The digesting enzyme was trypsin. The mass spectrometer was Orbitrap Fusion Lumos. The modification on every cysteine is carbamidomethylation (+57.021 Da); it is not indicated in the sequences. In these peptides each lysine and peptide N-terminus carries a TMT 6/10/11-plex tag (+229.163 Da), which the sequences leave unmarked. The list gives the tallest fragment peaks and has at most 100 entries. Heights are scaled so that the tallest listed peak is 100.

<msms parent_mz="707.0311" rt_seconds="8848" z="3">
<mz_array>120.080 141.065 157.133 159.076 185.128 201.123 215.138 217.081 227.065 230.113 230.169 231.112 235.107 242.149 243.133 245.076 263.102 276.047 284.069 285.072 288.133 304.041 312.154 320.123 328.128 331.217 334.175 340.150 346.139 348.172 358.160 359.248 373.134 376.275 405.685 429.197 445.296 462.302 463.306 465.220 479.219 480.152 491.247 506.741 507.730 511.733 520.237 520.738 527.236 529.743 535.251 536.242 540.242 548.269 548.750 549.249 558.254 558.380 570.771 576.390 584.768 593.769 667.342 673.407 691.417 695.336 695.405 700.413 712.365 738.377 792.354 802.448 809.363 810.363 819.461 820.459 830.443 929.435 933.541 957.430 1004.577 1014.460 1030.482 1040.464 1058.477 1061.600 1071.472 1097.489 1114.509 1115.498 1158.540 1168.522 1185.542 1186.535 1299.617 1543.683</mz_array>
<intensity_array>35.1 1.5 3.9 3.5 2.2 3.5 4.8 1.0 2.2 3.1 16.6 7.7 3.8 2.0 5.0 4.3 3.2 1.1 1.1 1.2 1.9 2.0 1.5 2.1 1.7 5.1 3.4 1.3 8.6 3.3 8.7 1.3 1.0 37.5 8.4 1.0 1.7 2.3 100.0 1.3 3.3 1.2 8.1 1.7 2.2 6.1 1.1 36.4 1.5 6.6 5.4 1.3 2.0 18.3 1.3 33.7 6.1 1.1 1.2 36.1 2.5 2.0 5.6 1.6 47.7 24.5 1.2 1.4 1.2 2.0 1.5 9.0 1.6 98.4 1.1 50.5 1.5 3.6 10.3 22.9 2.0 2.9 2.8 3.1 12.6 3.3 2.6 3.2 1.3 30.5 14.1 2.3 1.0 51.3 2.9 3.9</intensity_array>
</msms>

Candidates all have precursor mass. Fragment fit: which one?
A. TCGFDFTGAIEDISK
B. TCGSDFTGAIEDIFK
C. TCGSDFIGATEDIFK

Result: A, TCGFDFTGAIEDISK.

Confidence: near certain, 99%
Ions assigned:
y1	376.275
y2	463.306
y3	576.390
y4	691.417
y5	820.459
y6	933.541
y7	1004.577
y8	1061.600
b1	331.217
b2	491.247
b3	548.269
b4	695.336
b5	810.363
b6	957.430
b7	1058.477
b8	1115.498
b9	1186.535
b10	1299.617
b12	1543.683
y1-NH3	359.248
y2-H2O	445.296
y3-H2O	558.380
y4-H2O	673.407
y5-H2O	802.448
b5-H2O	792.354
b7-H2O	1040.464
b8-H2O	1097.489
b9-H2O	1168.522
a4	667.342
a6	929.435
a7	1030.482
a9	1158.540
internal-TG-H2O	141.065
internal-AI-CO	157.133
internal-TG	159.076
internal-AI	185.128
internal-IS	201.123
internal-IE-CO	215.138
internal-ED-CO	217.081
internal-ED-H2O	227.065
internal-TGA	230.113
internal-FD-CO	235.107
internal-GAI	242.149
internal-IE	243.133
internal-ED	245.076
internal-FD	263.102
internal-GFD	320.123
internal-IED-H2O	340.150
internal-IED	358.160
internal-AIED	429.197
internal-CGFD	480.152
imm(F)	120.080
cleaved tag	230.169